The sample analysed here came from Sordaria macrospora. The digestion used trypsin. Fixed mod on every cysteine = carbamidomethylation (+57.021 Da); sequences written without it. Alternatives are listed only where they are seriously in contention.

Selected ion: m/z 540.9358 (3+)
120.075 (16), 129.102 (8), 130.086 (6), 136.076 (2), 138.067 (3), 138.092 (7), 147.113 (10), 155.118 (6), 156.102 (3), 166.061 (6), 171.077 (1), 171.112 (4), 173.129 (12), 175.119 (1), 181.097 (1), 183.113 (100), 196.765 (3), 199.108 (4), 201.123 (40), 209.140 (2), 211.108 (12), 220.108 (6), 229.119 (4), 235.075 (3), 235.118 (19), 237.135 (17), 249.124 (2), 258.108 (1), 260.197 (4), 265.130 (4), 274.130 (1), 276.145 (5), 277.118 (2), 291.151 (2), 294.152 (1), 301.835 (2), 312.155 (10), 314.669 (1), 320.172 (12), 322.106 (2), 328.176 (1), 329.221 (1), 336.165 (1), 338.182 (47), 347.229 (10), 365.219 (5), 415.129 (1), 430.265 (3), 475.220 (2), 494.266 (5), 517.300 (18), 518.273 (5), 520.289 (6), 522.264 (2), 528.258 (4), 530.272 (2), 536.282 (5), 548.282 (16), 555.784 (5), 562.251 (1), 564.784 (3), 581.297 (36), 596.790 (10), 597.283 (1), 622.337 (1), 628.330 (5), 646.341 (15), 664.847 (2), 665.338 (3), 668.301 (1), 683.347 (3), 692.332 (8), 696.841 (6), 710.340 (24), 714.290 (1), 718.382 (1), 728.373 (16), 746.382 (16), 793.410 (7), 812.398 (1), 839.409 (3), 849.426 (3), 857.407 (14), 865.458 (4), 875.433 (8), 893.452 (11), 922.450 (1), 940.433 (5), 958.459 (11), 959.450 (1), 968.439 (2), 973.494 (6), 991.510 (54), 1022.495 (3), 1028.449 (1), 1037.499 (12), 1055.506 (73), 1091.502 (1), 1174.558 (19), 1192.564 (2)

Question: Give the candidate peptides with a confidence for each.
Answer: EVTVHPTFESM(+15.99)SLK
Match probability: 99%
Other candidates: nothing close

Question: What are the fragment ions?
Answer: y1 at 147.113, y2 at 260.197, y3 at 347.229, y4 at 494.266, y5 at 581.297, y5++ at 291.151, y6 at 710.340, y7 at 857.407, y8 at 958.459, y9 at 1055.506, y9++ at 528.258, y10 at 1192.564, y10++ at 596.790, y12++ at 696.841, y13++ at 746.382, b2 at 229.119, y1-H2O at 129.102, y1-NH3 at 130.086, y3-H2O at 329.221, y4-CH4SO at 430.265, y5-CH4SO at 517.300, y6-CH4SO at 646.341, y6-H2O at 692.332, y7-CH4SO at 793.410, y8-H2O at 940.433, y9-CH4SO at 991.510, y9-H2O at 1037.499, y10-H2O at 1174.558, y10-CH4SO++ at 564.784, y12-CH4SO++ at 664.847, b2-H2O at 211.108, b3-H2O at 312.155, b5-H2O at 548.282, b8-H2O at 893.452, b9-H2O at 1022.495, a2 at 201.123, PT-CO internal at 171.112, PT-H2O internal at 181.097, PT internal at 199.108, VH-CO internal at 209.140, SM(+15.99) internal at 235.075, HP internal at 235.118, VH internal at 237.135, TF internal at 249.124, FE internal at 277.118, TVH-H2O internal at 320.172, SM(+15.99)S internal at 322.106, HPT internal at 336.165, TVH internal at 338.182, PTFE internal at 475.220, PTFES internal at 562.251

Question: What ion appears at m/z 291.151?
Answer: m/z 291.151 is identified as y5++, representing the last 5 residues (SMSLK), charge 2+.

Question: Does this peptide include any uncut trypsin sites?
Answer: Zero.

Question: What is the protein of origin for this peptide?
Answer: RNA helicase (SMACR_03934, A0A8S9A2D7), residues 21 to 34.